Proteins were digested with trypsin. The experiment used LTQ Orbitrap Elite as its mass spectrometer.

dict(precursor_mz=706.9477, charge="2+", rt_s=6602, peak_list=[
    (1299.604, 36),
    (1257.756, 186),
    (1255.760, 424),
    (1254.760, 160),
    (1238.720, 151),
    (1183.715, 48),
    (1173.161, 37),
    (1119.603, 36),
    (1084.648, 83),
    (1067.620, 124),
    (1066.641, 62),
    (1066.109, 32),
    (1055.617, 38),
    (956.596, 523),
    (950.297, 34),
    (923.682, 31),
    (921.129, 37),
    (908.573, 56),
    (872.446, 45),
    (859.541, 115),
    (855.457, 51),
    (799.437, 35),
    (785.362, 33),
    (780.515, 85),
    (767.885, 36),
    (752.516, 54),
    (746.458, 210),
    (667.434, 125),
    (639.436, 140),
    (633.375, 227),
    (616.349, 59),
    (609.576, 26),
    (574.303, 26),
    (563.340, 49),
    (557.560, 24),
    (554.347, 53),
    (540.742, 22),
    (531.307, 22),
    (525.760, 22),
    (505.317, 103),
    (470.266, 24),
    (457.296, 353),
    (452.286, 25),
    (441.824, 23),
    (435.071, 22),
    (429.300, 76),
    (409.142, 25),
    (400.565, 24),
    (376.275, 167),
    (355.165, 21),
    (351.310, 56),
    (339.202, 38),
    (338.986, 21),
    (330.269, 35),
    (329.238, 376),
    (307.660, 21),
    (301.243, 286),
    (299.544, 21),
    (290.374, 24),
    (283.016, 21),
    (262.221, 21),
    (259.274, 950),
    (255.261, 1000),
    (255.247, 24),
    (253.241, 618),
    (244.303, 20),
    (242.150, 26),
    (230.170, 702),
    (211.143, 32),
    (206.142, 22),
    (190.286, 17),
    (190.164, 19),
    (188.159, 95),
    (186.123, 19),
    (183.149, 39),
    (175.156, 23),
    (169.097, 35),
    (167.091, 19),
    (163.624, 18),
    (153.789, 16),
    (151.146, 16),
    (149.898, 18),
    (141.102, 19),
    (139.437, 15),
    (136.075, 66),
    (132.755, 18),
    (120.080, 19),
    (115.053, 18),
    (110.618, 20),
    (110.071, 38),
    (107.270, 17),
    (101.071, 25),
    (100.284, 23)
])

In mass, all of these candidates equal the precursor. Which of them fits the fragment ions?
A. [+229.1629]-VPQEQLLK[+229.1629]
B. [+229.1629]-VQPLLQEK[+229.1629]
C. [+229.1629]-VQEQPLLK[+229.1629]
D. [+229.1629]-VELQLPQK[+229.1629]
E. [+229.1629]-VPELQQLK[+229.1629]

Result: B, [+229.1629]-VQPLLQEK[+229.1629]. How many b and y ions does each candidate match? 5 for A, 13 for B, 5 for C, 3 for D and 3 for E.

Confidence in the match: 0.99
Peak identities: 101.07 = Q immonium | 230.17 = whole tag | 301.24 = a1 | 329.24 = b1 | 339.20 = internal QPL | 376.28 = y1 | 429.30 = a2 | 452.29 = internal QPLL | 457.30 = b2 | 505.32 = y2 | 554.35 = b3 | 616.35 = y3-NH3 | 633.38 = y3 | 639.44 = a4 | 667.43 = b4 | 746.46 = y4 | 752.52 = a5 | 780.52 = b5 | 859.54 = y5 | 908.57 = b6 | 956.60 = y6 | 1066.64 = y7-H2O | 1067.62 = y7-NH3 | 1084.65 = y7